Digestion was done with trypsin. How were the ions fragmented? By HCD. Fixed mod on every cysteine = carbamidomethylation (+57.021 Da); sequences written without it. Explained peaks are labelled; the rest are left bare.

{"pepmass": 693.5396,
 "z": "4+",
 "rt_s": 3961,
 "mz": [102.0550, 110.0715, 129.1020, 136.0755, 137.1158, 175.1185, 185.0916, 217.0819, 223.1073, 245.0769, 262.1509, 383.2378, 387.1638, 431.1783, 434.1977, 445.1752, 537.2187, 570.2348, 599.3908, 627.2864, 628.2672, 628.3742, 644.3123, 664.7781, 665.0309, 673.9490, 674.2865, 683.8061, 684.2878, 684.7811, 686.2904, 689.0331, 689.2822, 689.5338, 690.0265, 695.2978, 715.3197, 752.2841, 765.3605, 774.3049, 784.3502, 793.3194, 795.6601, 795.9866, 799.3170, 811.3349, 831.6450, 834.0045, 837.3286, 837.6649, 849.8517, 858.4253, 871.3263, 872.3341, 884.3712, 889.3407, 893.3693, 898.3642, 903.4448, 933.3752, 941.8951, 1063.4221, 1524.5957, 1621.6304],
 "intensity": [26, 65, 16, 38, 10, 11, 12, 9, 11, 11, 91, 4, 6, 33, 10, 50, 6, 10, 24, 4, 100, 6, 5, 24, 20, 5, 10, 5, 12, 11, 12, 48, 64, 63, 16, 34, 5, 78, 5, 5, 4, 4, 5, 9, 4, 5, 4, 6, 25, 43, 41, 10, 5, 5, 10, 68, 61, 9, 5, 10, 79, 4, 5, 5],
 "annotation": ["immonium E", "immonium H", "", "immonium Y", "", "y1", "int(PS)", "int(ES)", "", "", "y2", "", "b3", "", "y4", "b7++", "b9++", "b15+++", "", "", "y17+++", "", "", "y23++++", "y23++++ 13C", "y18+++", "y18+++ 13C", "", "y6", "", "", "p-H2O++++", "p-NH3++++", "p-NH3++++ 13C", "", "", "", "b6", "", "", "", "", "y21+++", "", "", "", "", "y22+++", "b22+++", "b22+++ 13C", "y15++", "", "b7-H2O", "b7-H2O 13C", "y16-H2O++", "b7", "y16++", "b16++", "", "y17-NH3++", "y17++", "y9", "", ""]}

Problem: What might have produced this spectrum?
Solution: DRDYSDHPSGGSYRDSYESYGN[+0.9840]SR (99%)